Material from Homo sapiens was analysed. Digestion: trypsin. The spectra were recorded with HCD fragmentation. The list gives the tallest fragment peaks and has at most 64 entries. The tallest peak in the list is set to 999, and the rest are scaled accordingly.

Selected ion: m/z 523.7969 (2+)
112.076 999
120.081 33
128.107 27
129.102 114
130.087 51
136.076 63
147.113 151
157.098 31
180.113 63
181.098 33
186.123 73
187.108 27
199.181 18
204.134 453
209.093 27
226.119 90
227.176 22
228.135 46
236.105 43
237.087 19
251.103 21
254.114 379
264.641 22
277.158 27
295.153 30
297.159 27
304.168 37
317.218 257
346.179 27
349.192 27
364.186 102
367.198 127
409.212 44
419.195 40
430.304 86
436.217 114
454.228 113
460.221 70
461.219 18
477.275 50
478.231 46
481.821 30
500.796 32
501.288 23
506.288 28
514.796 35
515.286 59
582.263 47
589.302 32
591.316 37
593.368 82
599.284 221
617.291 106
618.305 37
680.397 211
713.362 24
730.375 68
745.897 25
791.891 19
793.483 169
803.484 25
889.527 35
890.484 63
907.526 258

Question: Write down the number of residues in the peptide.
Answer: Length: 9 residues.

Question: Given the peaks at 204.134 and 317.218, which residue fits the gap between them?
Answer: Peak-to-peak difference 113.084; matches leucine or isoleucine (L/I), residue mass 113.084.

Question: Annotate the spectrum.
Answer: 147.113 is y1+ | 204.134 is y2+ | 317.218 is y3+ | 430.304 is y4+ | 593.368 is y5+ | 680.397 is y6+ | 793.483 is y7+ | 907.526 is y8+ | 254.114 is b2+ | 367.198 is b3+ | 454.228 is b4+ | 617.291 is b5+ | 730.375 is b6+ | 129.102 is y1-H2O+ | 130.087 is y1-NH3+ | 186.123 is y2-H2O+ | 187.108 is y2-NH3+ | 236.105 is b2-H2O+ | 237.087 is b2-NH3+ | 349.192 is b3-H2O+ | 436.217 is b4-H2O+ | 599.284 is b5-H2O+ | 112.076 is a1+ | 226.119 is a2+ | 589.302 is a5+ | 514.796 is precursor-H2O++ | 515.286 is precursor-NH3++ | 199.181 is II-CO internal | 227.176 is II internal | 228.135 is NL internal | 251.103 is SY internal | 364.186 is LSY internal | 477.275 is LSYI internal | 478.231 is NLSY internal | 136.076 is immonium Y

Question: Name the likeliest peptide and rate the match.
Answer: (+42.01)-PNLSYIIGK (99%)

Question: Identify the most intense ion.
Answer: Peak at m/z 112.076, assigned a1+: the first residue (P), charge 1+, minus CO.

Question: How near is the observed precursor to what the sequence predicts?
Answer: Using the theoretical m/z of 523.7977, one obtains an error of -1.5 ppm.